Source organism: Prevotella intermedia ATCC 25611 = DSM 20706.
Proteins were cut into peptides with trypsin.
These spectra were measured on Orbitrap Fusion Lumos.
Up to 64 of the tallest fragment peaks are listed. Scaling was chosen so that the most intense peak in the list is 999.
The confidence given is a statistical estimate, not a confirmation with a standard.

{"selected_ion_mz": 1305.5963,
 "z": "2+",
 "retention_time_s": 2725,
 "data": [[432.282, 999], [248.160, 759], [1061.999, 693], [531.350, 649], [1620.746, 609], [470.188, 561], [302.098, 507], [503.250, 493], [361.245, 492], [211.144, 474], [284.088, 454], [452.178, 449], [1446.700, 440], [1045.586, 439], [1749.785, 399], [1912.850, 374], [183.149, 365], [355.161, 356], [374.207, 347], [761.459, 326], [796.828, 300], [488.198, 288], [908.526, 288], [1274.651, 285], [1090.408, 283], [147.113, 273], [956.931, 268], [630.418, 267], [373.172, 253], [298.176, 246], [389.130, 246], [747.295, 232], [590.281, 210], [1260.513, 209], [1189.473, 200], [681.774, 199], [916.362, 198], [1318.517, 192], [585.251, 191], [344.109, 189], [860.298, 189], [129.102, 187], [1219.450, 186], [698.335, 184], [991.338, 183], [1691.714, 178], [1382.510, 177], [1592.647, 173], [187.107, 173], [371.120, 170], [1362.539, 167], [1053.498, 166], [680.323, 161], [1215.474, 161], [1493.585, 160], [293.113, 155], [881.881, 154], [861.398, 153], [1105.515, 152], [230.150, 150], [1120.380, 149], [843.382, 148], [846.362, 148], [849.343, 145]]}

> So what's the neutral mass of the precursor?
The m/z less the proton mass (1.00728), all multiplied by 2, is 2609.178 Da.

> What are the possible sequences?
EGDVSPLYEC[+71.0371]GDNDHFMVVALTK
Confidence in the match: 0.90

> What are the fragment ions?
y1-H2O 129.10, y1 147.11, internal PL-CO 183.15, internal VS 187.11, internal PL 211.14, y2-H2O 230.15, y2 248.16, b3-H2O 284.09, internal YE 293.11, internal SPL 298.18, b3 302.10, y3 361.25, internal PLY 374.21, y4 432.28, b5-H2O 470.19, b5 488.20, internal PLYE 503.25, y5 531.35, b6 585.25, y6 630.42, b7-H2O 680.32, b7 698.34, y7 761.46, b8-H2O 843.38, b8 861.40, y8 908.53, b16-H2O 2+ 916.36, y16 2+ 956.93, y9 1045.59, y18 2+ 1062.00, y19 2+ 1105.52, y11 1274.65, b12-H2O 1318.52, y13 1446.70, y14 1620.75, y15 1749.79, y16 1912.85

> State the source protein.
Peptidylprolyl isomerase (CTM58_10190, A0A2M8TQB0), residues 541 to 563 (not unique: other genes encoding it, 10).